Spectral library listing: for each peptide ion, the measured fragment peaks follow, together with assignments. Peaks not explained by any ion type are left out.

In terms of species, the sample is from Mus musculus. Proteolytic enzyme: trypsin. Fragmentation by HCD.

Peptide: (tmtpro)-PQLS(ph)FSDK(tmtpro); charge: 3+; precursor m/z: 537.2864
120.081=38% <immonium F>
305.214=79% <intact tag>
374.271=6% <a1>
435.237=4% <y5-H3PO4++>
451.319=70% <y1>
502.330=23% <a2>
530.324=100% <b2>
566.345=56% <y2>
615.413=4% <a3>
626.381=6% <b3-NH3>
635.368=5% <y3-H2O>
643.408=13% <b3>
653.377=69% <y3>
712.429=26% <b4-H3PO4>
Certainty: 0.99